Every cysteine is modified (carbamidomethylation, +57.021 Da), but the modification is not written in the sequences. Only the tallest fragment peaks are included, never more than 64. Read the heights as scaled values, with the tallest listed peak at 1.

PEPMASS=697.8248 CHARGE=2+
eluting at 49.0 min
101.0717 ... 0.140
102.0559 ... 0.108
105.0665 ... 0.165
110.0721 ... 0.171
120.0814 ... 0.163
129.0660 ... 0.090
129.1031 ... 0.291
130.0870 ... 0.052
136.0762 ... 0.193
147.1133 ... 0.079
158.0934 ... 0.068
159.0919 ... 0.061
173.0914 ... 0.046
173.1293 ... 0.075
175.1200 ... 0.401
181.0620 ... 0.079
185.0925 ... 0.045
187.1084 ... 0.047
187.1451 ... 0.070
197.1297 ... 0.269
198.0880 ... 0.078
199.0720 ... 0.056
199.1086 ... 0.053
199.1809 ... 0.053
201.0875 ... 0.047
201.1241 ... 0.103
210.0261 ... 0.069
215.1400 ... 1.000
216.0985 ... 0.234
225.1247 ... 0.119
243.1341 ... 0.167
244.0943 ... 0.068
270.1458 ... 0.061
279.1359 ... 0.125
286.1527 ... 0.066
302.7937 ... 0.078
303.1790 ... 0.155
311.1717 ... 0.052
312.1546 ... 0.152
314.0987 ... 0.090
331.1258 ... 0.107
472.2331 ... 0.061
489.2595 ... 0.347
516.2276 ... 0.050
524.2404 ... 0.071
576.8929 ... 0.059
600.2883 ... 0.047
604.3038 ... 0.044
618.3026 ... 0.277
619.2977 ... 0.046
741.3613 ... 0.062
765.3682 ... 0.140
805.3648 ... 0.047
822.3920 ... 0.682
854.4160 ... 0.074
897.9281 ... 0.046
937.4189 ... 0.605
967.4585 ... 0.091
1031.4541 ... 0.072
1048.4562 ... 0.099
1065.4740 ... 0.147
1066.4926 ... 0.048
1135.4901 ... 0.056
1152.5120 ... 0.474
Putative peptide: EISQDGFEWQR
Confidence: 0.99
Calculated mass: 1393.6262 Da
Precursor error: +6.3 ppm
Intensity explained: 69%
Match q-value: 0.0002
Source protein: Microtubule-associated protein (Map4, A0A8I5ZRQ1)
Position in protein: 37-47
Order taken from the database: E1-I2
What each peak is: 101.07 imm(Q) | 102.06 a1 | 120.08 imm(F) | 158.09 y1-NH3 | 159.09 imm(W) | 173.13 internal IS-CO | 175.12 y1 | 198.09 internal SQ-H2O | 201.12 internal IS | 215.14 a2 | 216.10 internal SQ | 225.12 b2-H2O | 243.13 b2 | 244.09 internal QD | 286.15 y2-NH3 | 303.18 y2 | 312.15 b3-H2O | 331.13 internal SQD | 472.23 y3-NH3 | 489.26 y3 | 524.24 y8-H2O²⁺ | 600.29 y4-H2O | 618.30 y4 | 765.37 y5 | 805.36 y6-NH3 | 822.39 y6 | 937.42 y7 | 1048.46 y8-NH3 | 1065.47 y8 | 1135.49 y9-NH3 | 1152.51 y9

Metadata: Species listed for the study: Mus musculus and Rattus norvegicus. Enzyme used for proteolysis: trypsin. MS2 fragmentation method: HCD.